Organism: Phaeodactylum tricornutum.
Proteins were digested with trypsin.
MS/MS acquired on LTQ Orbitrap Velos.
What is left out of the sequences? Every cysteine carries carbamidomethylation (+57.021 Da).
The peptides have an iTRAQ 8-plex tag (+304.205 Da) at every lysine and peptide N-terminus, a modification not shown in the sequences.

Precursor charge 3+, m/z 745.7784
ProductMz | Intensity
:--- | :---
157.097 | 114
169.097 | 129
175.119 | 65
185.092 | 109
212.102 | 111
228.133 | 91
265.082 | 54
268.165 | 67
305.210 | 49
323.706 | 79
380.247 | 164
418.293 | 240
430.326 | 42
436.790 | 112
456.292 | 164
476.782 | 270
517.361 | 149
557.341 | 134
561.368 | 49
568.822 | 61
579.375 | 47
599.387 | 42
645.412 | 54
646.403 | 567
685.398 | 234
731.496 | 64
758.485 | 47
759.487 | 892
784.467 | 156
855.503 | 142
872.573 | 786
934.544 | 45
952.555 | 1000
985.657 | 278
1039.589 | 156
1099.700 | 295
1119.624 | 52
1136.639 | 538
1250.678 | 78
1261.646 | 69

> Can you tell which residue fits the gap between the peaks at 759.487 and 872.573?
The gap comes to 113.086. The residue that fits is leucine or isoleucine (L/I), residue mass 113.084.

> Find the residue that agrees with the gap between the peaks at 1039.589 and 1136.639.
Between the peaks lies a gap of 97.050, matching proline (P), for which the residue mass is 97.053.

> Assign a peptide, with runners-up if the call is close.
LVELLLNPSPAVQTPALR
Conf.: almost certain

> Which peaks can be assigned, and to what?
* 157.10 = int(PS-CO)
* 169.10 = int(PA)
* 175.12 = y1
* 185.09 = int(PS)
* 212.10 = int(NP)
* 228.13 = int(LN)
* 268.17 = int(PAV)
* 305.21 = intact tag
* 418.29 = b1
* 456.29 = y4
* 476.78 = y9++
* 517.36 = b2
* 557.34 = y5
* 568.82 = y11++
* 646.40 = b3
* 685.40 = y6
* 731.50 = a4
* 759.49 = b4
* 784.47 = y7
* 855.50 = y8
* 872.57 = b5
* 934.54 = y9-H2O
* 952.56 = y9
* 985.66 = b6
* 1039.59 = y10
* 1099.70 = b7
* 1119.62 = y11-NH3
* 1136.64 = y11
* 1250.68 = y12

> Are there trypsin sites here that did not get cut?
No missed sites.

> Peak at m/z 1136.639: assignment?
m/z 1136.639 represents y11, namely the last 11 residues (PSPAVQTPALR), charge 1+.

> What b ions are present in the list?
b1, b2, b3, b4, b5, b6 and b7.

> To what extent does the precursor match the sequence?
The m/z should be 745.7841 in theory, so the error is -7.7 ppm.